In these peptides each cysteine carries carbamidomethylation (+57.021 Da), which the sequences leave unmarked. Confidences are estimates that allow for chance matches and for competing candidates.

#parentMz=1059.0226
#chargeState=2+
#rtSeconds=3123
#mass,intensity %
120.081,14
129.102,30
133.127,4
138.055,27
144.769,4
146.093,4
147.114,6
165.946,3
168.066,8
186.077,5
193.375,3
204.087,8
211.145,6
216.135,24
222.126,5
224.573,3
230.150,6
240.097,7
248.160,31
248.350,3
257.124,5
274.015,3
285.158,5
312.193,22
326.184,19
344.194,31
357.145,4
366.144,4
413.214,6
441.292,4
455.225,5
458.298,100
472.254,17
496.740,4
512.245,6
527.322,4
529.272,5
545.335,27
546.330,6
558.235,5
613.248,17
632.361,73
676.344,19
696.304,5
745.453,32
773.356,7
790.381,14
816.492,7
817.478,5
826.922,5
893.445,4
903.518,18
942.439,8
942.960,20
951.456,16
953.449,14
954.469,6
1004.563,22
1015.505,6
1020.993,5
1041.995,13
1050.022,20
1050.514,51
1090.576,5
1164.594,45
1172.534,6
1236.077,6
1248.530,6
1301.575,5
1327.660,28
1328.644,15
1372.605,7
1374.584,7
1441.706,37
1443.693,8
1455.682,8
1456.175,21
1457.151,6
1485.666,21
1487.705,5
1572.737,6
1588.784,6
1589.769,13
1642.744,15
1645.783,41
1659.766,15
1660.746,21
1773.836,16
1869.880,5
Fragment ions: 147.114 = y1, 248.160 = y2, 458.298 = y4, 545.335 = y5, 632.361 = y6, 745.453 = y7, 816.492 = y8, 903.518 = y9, 1004.563 = y10, 1164.594 = y11, 1327.660 = y12, 1441.706 = y13, 1588.784 = y14, 1645.783 = y15, 1773.836 = y16, 951.456 = y17^2+, 1015.505 = y18^2+, 216.135 = b2, 344.194 = b3, 472.254 = b4, 529.272 = b5, 676.344 = b6, 790.381 = b7, 953.449 = b8, 1301.575 = b11, 1372.605 = b12, 1485.666 = b13, 1572.737 = b14, 1659.766 = b15, 1869.880 = b17, 129.102 = y1-H2O, 230.150 = y2-H2O, 527.322 = y5-H2O, 942.439 = y17-H2O^2+, 942.960 = y17-NH3^2+, 326.184 = b3-H2O, 455.225 = b4-NH3, 512.245 = b5-NH3, 773.356 = b7-NH3, 1642.744 = b15-NH3, 1050.022 = p-H2O^2+, 1050.514 = p-NH3^2+, 211.145 = int(PL), 257.124 = int(QQ), 312.193 = int(PLT), 120.081 = imm. F
Best match: SKQQGFNYCTSAISSPLTK - 99%
PTMs: only the fixed ones | Error: +2.2 ppm | Explained intensity: 75% | Bonds covered: 17 of 18 | Source protein: A-kinase anchor protein 13 (AKAP13, Q12802) | Observed mass: 2116.031 Da | Order not fixed by the main ion series: P16-L17

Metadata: Source organism: Homo sapiens. The proteins were cleaved with trypsin. Note that fragmentation was by HCD.